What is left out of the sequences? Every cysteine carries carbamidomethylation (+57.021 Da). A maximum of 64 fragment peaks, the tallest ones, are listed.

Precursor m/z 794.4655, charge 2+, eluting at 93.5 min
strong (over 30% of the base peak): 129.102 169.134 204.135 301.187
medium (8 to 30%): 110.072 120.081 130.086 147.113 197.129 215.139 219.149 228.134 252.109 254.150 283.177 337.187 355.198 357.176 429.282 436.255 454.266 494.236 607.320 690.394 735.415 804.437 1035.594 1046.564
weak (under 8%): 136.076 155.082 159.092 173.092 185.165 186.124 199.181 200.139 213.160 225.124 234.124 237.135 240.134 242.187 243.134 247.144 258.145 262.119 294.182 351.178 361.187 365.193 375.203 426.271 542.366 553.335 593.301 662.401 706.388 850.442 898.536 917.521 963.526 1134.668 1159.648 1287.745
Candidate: PVGTVVHNIELKPGK - 0.99
Chemical formula: C72H122N20O20
Error: +1.3 ppm
Explained intensity: 79%
Backbone bonds with an ion: 13 of 14
Specificity: one end was not made by the enzyme
Residues the ladder does not order: P1-V2
Fragment matches:
mz,ion
110.07,H immonium
129.10,y1-H2O
130.09,y1-NH3
147.11,y1
155.08,internal-PG
169.13,a2
186.12,y2-H2O
197.13,b2
200.14,internal-NI-CO
204.14,y2
215.14,internal-IE-CO
225.12,internal-IE-H2O
228.13,internal-NI
237.14,internal-VH
240.13,internal-VGT-H2O
242.19,internal-LK
243.13,internal-IE
252.11,internal-HN
254.15,b3
258.15,internal-VGT
283.18,y3-H2O
301.19,y3
337.19,b4-H2O
351.18,internal-VHN
355.20,b4
357.18,internal-NIE
365.19,internal-HNI
426.27,a5
429.28,y4
436.26,b5-H2O
454.27,b5
494.24,internal-HNIE
542.37,y5
553.34,b6
662.40,a7
690.39,b7
804.44,b8
898.54,y8
917.52,b9
1035.59,y9
1046.56,b10
1134.67,y10
1159.65,b11
1287.75,b12

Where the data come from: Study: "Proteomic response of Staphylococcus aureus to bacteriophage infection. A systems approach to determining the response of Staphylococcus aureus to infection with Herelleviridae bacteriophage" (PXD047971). Sampled organism(s): Staphylococcus aureus. Enzyme: trypsin. Acquisition instrument: Q Exactive HF.